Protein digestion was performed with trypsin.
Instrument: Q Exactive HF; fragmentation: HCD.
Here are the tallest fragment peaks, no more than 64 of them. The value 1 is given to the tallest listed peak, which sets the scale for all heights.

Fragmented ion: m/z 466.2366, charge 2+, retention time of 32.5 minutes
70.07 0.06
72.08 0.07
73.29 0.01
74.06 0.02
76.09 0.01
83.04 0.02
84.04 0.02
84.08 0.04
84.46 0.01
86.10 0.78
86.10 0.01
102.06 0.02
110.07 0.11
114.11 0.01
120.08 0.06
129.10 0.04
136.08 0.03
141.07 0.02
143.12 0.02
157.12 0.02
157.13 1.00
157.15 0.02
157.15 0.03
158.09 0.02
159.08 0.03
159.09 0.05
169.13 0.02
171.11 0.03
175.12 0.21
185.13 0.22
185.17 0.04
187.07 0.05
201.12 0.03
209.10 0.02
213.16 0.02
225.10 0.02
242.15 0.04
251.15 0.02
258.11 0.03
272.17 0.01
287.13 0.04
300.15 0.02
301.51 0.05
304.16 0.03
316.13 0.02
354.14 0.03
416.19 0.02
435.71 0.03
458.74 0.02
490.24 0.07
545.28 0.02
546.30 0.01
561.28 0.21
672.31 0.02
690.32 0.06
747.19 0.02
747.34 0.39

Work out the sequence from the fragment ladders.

Given a precursor m/z of 466.2366 and a charge of 2+, the neutral mass equals 930.459 Da.

y ladder, read from the C-terminal end, beginning with water plus a proton (19.018):
y1 175.12: +156.10 = R
y2 304.16: +129.04 = E
y3 490.24: +186.08 = W
y4 561.28: +71.04 = A
y5 690.32: +129.04 = E
y6 747.34: +57.02 = G
Whole peptide (MH+) minus the last y ion: 184.13 = perhaps A + L/I (order unknown)

b ladder as read from the N-terminus, with a proton (1.007) as the base:
b2 185.13: +184.12 = perhaps A + L/I (order unknown)
b3 242.15: +57.02 = G

From these steps alone: (184.12 Da)GEAWER.

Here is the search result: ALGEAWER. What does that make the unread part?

The gap of 184.12 is AL, calculated 184.121.
The peptide's calculated mass is 930.456 Da.

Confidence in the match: very strong
Peak assignments: 175.12 y1; 304.16 y2; 490.24 y3; 561.28 y4; 690.32 y5; 747.34 y6; 185.13 b2; 242.15 b3; 158.09 y1-NH3; 287.13 y2-NH3; 672.31 y5-H2O; 157.13 a2; 143.12 internal LG-CO; 159.08 internal GE-CO; 171.11 internal LG; 187.07 internal GE; 300.15 internal LGE; 84.04 imm. E-H2O; 86.10 imm. L/I; 102.06 imm. E; 159.09 imm. W